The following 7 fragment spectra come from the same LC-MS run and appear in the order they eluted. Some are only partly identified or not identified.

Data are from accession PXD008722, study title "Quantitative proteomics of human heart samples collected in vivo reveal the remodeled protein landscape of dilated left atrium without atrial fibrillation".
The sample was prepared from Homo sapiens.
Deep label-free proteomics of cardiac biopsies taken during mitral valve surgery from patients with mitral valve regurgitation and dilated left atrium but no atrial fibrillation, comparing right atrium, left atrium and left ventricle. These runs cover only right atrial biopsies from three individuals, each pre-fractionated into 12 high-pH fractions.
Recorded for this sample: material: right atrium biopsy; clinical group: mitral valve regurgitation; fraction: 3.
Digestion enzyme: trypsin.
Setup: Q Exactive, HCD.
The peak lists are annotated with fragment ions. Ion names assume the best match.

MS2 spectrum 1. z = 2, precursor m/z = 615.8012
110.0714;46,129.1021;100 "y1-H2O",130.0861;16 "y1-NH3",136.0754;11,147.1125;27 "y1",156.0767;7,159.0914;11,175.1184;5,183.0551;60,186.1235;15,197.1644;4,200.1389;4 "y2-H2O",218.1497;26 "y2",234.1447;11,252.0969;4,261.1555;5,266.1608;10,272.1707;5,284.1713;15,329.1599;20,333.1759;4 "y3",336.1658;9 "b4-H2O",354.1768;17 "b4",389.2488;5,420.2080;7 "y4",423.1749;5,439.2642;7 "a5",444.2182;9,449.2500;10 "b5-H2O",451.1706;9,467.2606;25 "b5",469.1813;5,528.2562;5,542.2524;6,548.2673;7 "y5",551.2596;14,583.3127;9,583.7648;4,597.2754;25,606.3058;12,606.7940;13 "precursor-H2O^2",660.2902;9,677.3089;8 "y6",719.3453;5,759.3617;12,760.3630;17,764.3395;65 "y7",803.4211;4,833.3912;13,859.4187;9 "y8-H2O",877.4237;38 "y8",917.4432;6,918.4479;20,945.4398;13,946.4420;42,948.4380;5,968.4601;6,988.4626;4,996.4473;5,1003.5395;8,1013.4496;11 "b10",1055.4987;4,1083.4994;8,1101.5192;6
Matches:
- AD[Dehydrated]GKISEQSDAK (confidence 0.75)
- none of these (confidence 0.25)

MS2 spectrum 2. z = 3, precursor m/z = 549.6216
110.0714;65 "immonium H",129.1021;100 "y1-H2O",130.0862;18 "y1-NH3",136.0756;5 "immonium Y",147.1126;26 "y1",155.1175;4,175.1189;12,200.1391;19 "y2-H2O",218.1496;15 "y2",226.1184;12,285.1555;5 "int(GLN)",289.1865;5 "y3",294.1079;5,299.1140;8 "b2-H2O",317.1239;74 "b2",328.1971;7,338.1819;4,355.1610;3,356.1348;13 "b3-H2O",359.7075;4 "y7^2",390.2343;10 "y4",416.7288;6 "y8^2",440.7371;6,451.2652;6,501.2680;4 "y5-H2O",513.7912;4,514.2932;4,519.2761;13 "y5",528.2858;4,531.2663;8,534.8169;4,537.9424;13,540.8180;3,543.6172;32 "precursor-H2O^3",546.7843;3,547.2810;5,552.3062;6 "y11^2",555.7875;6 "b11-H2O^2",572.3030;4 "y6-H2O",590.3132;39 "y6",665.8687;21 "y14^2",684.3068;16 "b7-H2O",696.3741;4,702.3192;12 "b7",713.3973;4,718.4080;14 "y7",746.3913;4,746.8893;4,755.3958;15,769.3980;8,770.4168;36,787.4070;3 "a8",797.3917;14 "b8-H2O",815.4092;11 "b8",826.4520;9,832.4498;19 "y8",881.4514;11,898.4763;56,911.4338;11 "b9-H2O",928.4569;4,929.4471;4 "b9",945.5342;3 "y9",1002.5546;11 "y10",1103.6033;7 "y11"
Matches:
- H[Oxidation]YGGLTGLNKAETAAK (confidence 0.60)
- none of these (confidence 0.40)

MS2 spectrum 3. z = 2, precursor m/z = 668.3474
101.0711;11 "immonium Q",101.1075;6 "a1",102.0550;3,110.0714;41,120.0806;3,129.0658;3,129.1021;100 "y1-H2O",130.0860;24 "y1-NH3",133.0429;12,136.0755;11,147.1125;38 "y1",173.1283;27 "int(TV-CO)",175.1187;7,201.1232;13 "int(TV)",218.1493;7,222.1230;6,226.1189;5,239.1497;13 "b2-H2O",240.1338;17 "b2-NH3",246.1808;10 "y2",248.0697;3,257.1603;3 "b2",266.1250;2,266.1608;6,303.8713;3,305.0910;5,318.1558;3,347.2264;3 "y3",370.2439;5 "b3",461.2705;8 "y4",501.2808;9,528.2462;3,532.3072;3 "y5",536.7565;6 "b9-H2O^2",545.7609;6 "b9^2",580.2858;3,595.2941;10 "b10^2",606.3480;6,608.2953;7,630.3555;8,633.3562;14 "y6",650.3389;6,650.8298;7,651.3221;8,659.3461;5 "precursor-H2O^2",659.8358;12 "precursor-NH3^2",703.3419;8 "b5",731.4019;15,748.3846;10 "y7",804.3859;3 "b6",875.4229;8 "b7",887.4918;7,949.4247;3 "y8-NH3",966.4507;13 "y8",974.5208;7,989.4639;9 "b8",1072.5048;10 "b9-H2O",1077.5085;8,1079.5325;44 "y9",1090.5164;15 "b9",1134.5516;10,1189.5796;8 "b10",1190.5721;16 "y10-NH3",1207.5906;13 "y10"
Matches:
- KQLW[Dioxidation]DTANTVK (confidence 0.90)

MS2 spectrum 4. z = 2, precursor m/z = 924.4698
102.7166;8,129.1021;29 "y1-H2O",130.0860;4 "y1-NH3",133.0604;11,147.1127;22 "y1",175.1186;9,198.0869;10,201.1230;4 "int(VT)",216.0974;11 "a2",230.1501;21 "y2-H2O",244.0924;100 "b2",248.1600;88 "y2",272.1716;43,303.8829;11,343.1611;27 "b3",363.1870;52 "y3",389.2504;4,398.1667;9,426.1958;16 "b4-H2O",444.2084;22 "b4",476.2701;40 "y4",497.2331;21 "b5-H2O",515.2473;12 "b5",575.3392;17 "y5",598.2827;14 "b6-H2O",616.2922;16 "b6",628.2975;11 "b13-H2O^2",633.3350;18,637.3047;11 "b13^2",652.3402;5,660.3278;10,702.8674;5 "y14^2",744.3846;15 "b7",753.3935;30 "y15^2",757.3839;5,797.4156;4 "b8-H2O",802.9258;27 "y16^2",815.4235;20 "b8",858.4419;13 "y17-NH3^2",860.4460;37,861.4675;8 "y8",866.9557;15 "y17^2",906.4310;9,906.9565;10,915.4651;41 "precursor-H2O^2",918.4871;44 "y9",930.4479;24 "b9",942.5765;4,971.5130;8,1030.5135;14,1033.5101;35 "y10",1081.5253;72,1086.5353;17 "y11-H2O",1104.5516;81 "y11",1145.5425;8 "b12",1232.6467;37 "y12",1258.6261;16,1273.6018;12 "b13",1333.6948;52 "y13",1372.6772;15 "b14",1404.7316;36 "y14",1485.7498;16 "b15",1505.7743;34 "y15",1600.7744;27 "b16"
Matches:
- N[Deamidated]QVTATKADGGTQVIDTK (confidence 0.98)

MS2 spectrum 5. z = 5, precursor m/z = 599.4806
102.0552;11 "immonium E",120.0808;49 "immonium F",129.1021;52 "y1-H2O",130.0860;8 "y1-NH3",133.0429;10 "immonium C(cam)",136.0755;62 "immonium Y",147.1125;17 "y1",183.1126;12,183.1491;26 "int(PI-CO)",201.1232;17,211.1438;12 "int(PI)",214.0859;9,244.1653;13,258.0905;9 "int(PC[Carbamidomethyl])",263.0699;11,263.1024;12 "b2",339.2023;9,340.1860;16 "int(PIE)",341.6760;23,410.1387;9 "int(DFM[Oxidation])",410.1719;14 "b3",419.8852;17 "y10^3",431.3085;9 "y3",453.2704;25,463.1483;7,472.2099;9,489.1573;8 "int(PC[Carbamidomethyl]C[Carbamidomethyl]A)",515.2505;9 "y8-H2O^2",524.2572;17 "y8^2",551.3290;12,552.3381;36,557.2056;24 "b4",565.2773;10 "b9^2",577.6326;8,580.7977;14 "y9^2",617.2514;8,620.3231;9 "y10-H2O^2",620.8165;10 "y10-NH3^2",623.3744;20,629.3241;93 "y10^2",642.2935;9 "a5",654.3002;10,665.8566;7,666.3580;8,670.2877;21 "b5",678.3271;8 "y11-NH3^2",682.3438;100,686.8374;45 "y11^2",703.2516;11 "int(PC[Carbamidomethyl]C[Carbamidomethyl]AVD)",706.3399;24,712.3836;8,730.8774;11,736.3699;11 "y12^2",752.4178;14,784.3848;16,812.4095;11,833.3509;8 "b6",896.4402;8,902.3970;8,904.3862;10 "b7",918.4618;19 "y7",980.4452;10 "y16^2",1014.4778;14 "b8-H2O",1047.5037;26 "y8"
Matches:
- FDFM[Oxidation]LYAKPC[Carbamidomethyl]C[Carbamidomethyl]AVDPIENEEDRKK as its M+2 isotope (confidence 0.99)

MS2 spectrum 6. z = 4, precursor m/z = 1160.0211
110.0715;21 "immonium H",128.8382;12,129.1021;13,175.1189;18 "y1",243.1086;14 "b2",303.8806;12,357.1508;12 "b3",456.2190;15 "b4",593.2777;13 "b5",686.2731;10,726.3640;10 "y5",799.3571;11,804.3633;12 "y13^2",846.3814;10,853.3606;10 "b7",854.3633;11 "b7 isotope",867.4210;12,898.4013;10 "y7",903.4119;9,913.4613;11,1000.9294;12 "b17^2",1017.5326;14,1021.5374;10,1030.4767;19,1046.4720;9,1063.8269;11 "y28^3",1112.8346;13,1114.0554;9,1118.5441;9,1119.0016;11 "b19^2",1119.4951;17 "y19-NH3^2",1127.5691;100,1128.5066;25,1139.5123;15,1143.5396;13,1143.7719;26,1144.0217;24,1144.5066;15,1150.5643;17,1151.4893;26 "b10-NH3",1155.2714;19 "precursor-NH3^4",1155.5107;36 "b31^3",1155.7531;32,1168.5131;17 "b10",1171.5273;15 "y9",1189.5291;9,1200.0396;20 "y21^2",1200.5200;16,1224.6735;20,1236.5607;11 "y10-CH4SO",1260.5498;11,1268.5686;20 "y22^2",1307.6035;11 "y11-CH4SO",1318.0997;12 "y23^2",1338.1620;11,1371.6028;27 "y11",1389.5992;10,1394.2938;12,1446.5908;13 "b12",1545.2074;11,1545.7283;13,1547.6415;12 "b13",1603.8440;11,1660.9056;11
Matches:
- NQNVHMESEVYDTPENIVHGSGSQLFDHVAEC[Carbamidomethyl]LGDFM[Oxidation]EKR as its M+2 isotope (confidence 0.85)
- none of these (confidence 0.15)

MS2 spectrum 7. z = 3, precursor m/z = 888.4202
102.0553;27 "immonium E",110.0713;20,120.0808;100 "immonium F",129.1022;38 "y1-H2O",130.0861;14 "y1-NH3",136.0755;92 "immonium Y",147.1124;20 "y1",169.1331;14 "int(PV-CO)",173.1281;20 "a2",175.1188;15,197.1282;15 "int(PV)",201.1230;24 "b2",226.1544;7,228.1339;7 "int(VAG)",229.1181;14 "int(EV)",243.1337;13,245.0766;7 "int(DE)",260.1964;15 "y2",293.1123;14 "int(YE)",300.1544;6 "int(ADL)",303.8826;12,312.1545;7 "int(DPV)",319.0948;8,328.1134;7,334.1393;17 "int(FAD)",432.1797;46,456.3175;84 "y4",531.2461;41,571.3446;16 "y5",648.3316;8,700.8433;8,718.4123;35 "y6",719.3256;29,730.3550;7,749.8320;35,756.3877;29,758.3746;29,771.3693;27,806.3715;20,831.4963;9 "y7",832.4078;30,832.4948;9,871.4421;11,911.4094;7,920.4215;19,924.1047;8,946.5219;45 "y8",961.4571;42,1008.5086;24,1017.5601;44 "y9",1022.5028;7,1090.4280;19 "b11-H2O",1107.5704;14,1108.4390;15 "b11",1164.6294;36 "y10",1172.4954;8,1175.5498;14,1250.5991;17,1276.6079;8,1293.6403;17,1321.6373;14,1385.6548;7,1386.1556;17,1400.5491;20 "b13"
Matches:
- TVGM[Dioxidation]VAGDEESYEVFADLFDPVIK (confidence 0.80)
- none of these (confidence 0.20)